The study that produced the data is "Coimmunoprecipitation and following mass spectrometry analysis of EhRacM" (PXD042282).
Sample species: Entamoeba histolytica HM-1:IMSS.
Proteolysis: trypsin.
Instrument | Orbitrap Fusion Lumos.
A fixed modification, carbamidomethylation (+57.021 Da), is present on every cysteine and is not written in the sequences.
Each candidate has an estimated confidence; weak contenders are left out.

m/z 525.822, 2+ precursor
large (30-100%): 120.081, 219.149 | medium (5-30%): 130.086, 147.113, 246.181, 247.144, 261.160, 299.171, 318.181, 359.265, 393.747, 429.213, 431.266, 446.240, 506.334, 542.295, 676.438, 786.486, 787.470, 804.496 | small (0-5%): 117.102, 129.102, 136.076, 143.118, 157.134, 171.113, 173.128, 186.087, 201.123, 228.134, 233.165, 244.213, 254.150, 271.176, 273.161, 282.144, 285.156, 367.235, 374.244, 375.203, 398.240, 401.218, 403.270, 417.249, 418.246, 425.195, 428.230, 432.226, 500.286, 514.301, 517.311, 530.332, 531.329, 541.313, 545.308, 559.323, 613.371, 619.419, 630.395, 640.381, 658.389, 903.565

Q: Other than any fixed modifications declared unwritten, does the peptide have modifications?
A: No, nothing to report.

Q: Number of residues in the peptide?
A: The peptide is 9 residues long.

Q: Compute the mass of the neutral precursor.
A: Applying (m/z − 1.00728) × 2 yields 1049.629 Da.

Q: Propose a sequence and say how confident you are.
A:
1. FVQGIFLVK: confident, 99%

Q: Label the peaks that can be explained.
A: [(147.113, "y1"), (246.181, "y2"), (359.265, "y3"), (506.334, "y4"), (619.419, "y5"), (676.438, "y6"), (804.496, "y7"), (903.565, "y8"), (247.144, "b2"), (375.203, "b3"), (432.226, "b4"), (545.308, "b5"), (129.102, "y1-H2O"), (130.086, "y1-NH3"), (787.470, "y7-NH3"), (219.149, "a2"), (517.311, "parent-NH3++"), (143.118, "internal GI-CO"), (171.113, "internal GI"), (186.087, "internal QG"), (228.134, "internal VQ"), (233.165, "internal IF-CO"), (261.160, "internal IF"), (285.156, "internal VQG"), (299.171, "internal QGI"), (318.181, "internal GIF"), (374.244, "internal IFL"), (398.240, "internal VQGI"), (431.266, "internal GIFL"), (446.240, "internal QGIF"), (120.081, "Imm-F")]

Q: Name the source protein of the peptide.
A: Ras family GTPase (EHI_058090, C4M8B0), residues 25 to 33 (other genes whose proteins hold it: 1).